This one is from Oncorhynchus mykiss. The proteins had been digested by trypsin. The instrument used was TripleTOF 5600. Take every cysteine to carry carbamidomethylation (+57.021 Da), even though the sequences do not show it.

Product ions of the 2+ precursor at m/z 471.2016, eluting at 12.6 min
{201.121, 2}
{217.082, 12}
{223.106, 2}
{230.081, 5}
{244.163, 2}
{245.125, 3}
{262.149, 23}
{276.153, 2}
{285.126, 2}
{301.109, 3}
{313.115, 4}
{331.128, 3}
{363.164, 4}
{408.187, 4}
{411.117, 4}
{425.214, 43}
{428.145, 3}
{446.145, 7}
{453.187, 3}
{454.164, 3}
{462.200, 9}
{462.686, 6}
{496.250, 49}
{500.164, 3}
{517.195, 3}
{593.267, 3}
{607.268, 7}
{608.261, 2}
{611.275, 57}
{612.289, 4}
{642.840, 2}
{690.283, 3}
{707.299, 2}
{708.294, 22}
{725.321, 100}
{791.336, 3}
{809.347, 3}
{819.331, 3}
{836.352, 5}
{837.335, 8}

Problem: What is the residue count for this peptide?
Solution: Peptide length = 8 residues.

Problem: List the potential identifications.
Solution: DTNDAYSR (99%)

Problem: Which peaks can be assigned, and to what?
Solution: 217.082 = b2+, 245.125 = y2-NH3+, 262.149 = y2+, 313.115 = b3-H2O+, 331.128 = b3+, 363.164 = y6++, 408.187 = y3-NH3+, 425.214 = y3+, 428.145 = b4-H2O+, 446.145 = b4+, 462.200 = precursor-H2O++, 462.686 = precursor-NH3++, 496.250 = y4+, 500.164 = b5-NH3+, 517.195 = b5+, 593.267 = y5-H2O+, 611.275 = y5+, 707.299 = y6-H2O+, 708.294 = y6-NH3+, 725.321 = y6+, 809.347 = y7-NH3+

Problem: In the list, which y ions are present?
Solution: y2, y3, y4, y5 and y6.

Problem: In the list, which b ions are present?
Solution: b2, b3, b4 and b5.

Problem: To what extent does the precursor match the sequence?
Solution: The theoretical value, m/z 471.2016, yields a relative error of 0.0 ppm.